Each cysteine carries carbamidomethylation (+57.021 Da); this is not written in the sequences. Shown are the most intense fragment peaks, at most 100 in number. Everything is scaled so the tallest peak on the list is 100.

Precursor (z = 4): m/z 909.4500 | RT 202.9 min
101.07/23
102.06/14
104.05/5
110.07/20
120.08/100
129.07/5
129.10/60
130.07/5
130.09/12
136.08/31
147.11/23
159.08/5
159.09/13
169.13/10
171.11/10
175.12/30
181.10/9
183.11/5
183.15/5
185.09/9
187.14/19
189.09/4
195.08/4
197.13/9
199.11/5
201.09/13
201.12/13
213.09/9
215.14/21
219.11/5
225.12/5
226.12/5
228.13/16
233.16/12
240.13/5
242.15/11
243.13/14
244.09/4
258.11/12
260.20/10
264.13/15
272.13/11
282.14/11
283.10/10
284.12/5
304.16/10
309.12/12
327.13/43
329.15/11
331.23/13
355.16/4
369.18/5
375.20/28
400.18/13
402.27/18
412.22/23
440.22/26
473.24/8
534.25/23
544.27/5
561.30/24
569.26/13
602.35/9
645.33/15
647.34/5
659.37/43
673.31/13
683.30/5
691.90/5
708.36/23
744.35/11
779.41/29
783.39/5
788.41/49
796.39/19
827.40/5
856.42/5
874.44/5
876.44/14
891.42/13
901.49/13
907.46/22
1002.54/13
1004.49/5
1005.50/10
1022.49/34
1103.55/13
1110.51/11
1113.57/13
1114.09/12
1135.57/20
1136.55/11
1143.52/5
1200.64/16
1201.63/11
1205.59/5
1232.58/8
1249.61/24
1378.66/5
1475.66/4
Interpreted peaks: 147.11 (y1 +K), 260.20 (y2 +I), 331.23 (y3 +A), 402.27 (y4 +A), 602.35 (y6 +AE), 659.37 (y7 +G), 788.41 (y8 +E), 901.49 (y9 +L), 1002.54 (y10 +T), 1200.64 (y12 +PT), 473.24 (b4), 544.27 (b5 +A), 673.31 (b6 +E), 744.35 (b7 +A), 891.42 (b8 +F), 1004.49 (b9 +L), 1232.58 (b11 +NN), 129.10 (y1-H2O), 130.09 (y1-NH3), 876.44 (y17-H2O++), 1249.61 (y23-H2O++), 1143.52 (b20-NH3++), 189.09 (a2), 258.11 (internal-EGA), 272.13 (internal-AEA), 329.15 (internal-QAE), 400.18 (internal-QAEA), 101.07 (immonium Q), 102.06 (immonium E), 104.05 (immonium M), 110.07 (immonium H), 120.08 (immonium F), 136.08 (immonium Y), 1005.50 (b9 iso1)
Proposed sequence: DTKQAEAFLNNQEYVLAHTEMPTTLEGAEAAIK at M+1
How sure: 0.90
Other contenders: none
Elemental formula: C158H249N41O55S | Share of listed intensity explained: 44% | Bonds covered: 17 of 32 | Protein match: Spectrin beta chain, non-erythrocytic 1 (SPTBN1, Q01082) | Location: 1177-1209 | Order taken from the database: D1-Q4, Q12-M21, P22-T23, A28-E29

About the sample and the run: The sample under study is from Homo sapiens. Sample conditions: material: peripheral blood mononuclear cells; treatment: inflammatory stimulation plus dexamethasone; extract: nuclear proteins; method: Q Exactive LC-MS/MS. The protease used was trypsin. The method of fragmentation was HCD.